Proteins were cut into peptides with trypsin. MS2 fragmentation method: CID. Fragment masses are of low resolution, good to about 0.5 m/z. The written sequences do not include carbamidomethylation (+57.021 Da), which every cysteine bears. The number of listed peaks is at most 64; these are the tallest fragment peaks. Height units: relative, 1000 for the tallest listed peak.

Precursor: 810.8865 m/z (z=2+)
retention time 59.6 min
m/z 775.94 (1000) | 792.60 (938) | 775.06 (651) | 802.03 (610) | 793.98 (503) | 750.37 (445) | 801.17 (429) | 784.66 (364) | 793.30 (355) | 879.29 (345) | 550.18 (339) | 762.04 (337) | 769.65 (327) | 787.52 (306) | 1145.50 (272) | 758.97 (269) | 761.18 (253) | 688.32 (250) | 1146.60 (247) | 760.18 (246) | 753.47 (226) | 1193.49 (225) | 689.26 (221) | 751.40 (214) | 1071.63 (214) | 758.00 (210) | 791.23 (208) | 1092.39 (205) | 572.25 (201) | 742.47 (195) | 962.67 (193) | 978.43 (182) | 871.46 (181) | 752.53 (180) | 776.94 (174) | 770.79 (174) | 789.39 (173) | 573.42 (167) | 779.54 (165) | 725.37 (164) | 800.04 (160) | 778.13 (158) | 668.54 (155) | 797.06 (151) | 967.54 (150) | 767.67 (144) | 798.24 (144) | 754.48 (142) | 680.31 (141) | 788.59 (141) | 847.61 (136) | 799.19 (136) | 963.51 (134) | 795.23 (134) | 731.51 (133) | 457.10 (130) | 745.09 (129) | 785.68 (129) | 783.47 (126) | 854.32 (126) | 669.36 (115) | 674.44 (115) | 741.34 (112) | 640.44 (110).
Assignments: y4 at 550.18, y6 +SI at 750.37, y7 +E at 879.29, y8 +V at 978.43, y9 +N at 1092.39, y10 +T at 1193.49, b7 at 742.47, b8 +E at 871.46, b10 +SI at 1071.63, b7-NH3 at 725.37, b8-NH3 at 854.32, p-H2O++ at 802.03, y6 13C at 751.40
Sequence: GWALTNVESIDQCK - confident, 99%
Formula: C69H109N19O24S | Monoisotopic mass: 1619.7614 Da | Error: -1.8 ppm | Matched intensity: 22% | Cleavages seen: 6 of 13 | Observed mass: 1619.758 Da | Stretches of unproven order: G1-L4, S9-I10, D11-K14